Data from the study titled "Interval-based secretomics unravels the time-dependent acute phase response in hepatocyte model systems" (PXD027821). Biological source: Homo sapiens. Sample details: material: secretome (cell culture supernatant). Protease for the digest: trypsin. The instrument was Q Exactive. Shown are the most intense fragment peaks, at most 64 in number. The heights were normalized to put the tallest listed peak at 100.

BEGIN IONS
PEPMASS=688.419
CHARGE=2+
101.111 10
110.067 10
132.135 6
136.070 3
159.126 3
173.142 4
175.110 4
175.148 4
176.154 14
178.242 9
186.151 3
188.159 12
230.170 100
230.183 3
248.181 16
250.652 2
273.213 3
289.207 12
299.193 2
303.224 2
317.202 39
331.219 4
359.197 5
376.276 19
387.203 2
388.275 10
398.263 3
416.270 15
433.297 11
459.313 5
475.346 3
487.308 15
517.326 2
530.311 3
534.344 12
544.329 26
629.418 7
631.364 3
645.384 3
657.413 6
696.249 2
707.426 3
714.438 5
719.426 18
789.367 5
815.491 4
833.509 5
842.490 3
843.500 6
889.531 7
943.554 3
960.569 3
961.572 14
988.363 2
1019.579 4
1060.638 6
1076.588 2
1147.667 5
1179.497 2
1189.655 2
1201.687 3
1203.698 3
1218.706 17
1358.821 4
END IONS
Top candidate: [TMT6plex]-SVAGIGQTGK[TMT6plex]
P(correct): 0.99
Modified residues: a TMT 6/10/11-plex tag on the N-terminus and a TMT 6/10/11-plex tag on K10
Formula: C54[13C]8H108N14[15N]2O18
Monoisotopic mass: 1374.8237 Da
Matched intensity: 58%
Bonds covered: 9 of 9
From protein: Scavenger receptor class B member 1 (SCARB1, Q8WTV0)
Order not shown by the fragments: none
Fragment annotation: 376.276 y1, 433.297 y2, 534.344 y3, 719.426 y5, 889.531 y7, 960.569 y8, 317.202 b1, 416.270 b2, 487.308 b3, 544.329 b4, 657.413 b5, 714.438 b6, 842.490 b7, 398.263 b2-H2O, 289.207 a1, 388.275 a2, 459.313 a3, 629.418 a5, 230.170 whole tag